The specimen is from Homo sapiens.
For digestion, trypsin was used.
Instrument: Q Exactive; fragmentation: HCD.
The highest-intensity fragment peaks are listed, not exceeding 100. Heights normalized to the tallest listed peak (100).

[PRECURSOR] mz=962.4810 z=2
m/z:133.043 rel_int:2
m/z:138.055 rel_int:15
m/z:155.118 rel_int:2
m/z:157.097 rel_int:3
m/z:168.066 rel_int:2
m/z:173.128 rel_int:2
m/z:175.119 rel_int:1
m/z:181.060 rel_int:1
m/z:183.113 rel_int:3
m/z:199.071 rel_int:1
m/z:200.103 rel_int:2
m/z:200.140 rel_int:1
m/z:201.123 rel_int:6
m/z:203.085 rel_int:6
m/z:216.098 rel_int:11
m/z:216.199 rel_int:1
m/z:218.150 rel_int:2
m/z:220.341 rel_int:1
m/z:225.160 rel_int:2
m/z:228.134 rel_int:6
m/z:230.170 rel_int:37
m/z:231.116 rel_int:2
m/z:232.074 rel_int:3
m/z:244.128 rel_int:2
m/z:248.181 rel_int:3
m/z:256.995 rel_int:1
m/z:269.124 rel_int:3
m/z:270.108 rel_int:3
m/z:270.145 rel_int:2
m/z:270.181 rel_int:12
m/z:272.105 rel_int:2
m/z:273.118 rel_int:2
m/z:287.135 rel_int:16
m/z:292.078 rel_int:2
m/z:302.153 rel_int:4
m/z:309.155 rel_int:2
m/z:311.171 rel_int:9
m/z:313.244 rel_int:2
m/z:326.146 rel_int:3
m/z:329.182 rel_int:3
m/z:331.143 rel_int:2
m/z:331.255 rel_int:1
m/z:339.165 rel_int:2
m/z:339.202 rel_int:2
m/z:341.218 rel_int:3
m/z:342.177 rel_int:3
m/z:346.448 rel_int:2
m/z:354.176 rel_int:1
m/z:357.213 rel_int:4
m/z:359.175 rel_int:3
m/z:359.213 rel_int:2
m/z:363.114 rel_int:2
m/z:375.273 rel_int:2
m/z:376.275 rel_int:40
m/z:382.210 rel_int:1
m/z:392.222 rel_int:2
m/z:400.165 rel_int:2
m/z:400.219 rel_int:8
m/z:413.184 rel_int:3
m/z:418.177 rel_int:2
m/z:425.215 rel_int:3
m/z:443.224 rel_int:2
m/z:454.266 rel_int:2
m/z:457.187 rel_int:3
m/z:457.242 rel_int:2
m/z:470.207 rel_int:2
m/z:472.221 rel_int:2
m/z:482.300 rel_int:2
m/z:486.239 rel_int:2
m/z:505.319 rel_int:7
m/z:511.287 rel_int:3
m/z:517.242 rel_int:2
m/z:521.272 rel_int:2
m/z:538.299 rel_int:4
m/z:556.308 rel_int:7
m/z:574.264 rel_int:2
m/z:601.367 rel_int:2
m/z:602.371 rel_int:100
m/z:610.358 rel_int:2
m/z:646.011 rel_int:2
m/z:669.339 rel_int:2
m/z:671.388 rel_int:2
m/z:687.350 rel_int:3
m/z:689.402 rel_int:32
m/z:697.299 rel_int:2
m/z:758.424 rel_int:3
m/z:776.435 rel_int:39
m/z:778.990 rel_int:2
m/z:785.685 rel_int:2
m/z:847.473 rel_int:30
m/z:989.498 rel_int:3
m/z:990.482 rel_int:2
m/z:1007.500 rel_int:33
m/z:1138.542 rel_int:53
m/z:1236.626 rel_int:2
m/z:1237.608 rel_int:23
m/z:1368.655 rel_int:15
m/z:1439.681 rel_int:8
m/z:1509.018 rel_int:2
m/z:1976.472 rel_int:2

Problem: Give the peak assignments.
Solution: y1 = 376.275 | y2 = 505.319 | y3 = 602.371 | y4 = 689.402 | y5 = 776.435 | y6 = 847.473 | y7 = 1007.500 | y8 = 1138.542 | y9 = 1237.608 | y10 = 1368.655 | y11 = 1439.681 | b2 = 157.097 | b3 = 270.181 | b4 = 357.213 | b6 = 556.308 | b7 = 687.350 | y4-18 = 671.388 | y5-18 = 758.424 | y7-18 = 989.498 | y7-17 = 990.482 | b4-18 = 339.202 | b6-18 = 538.299 | b7-18 = 669.339 | int. LS-28 = 173.128 | int. LS-18 = 183.113 | int. QA = 200.103 | int. LS = 201.123 | int. AM = 203.085 | int. SQ = 216.098 | int. MV = 231.116 | int. C[Carbamidomethyl]A = 232.074 | int. SQA-18 = 269.124 | int. SQA = 287.135 | int. MC[Carbamidomethyl] = 292.078 | int. AMV = 302.153 | int. LSQ-18 = 311.171 | int. LSQ = 329.182 | int. QAM = 331.143 | int. MC[Carbamidomethyl]A = 363.114 | int. LSQA = 400.219 | int. SQAM = 418.177 | immonium C(cam) = 133.043 | cleaved tag = 230.170

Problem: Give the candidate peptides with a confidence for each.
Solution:
- GVLSQAMVMC[Carbamidomethyl]ASSPEK[TMT6plex] - confident, 99%

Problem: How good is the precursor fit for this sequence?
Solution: Since the calculated m/z is 962.4806, the error works out to +0.4 ppm.

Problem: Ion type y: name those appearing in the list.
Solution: y1, y2, y3, y4, y5, y6, y7, y8, y9, y10 and y11.

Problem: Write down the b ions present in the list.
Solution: b2, b3, b4, b6 and b7.

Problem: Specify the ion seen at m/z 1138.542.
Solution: For m/z 1138.542, the assignment is y8: the last 8 residues (MCASSPEK), charge 1+.